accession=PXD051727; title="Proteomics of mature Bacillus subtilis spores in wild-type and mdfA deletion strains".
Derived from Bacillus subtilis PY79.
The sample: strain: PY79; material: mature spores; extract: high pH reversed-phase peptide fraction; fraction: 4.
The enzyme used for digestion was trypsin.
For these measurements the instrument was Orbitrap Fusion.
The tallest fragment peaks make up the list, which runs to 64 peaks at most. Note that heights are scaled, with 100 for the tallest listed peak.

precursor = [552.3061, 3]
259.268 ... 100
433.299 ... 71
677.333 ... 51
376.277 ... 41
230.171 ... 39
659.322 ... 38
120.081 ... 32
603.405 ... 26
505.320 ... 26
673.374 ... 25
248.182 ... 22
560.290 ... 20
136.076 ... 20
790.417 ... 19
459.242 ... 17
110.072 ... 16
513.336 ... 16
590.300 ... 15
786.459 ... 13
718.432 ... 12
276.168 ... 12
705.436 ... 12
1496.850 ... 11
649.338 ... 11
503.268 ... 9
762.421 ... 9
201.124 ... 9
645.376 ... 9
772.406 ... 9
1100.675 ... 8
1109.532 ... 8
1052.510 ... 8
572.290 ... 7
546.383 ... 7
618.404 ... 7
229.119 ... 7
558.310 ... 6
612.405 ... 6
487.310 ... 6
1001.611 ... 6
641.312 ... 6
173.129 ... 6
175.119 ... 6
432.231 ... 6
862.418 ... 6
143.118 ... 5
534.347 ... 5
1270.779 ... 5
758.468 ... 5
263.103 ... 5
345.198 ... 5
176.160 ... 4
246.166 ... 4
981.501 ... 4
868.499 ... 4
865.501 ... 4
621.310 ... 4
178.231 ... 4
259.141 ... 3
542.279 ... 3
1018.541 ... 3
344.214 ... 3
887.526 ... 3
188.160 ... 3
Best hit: [+229.1629]-DSASSIFN[+0.9840]GIGK[+229.1629]
Match confidence: secure, 99%
Alternatives: n/a
Mods: a TMT 6/10/11-plex tag on the N-terminus, deamidation on N8 and a TMT 6/10/11-plex tag on K12 | Monoisotopic mass: 1653.8979 Da | Mass error: -0.9 ppm | Intensity explained: 50% | Backbone bonds with an ion: 11 of 11 | Protein match: Iron-sulfur cluster assembly protein SufD (sufD, O32165) | Organism: Bacillus subtilis | Measured neutral mass: 1653.896 Da | Stretches of unproven order: none
Fragment assignments: 433.299 = y2 | 677.333 = b5 | 376.277 = y1 | 230.171 = whole tag | 659.322 = b5-H2O | 120.081 = imm(F) | 603.405 = y4 | 790.417 = b6 | 590.300 = b4 | 718.432 = y5 | 649.338 = a5 | 503.268 = b3 | 762.421 = a6 | 201.124 = internal SI | 772.406 = b6-H2O | 1109.532 = b9 | 1052.510 = b8 | 572.290 = b4-H2O | 546.383 = y3 | 173.129 = internal SI-CO | 432.231 = b2 | 263.103 = internal FN[+0.9840] | 345.198 = b1 | 865.501 = y6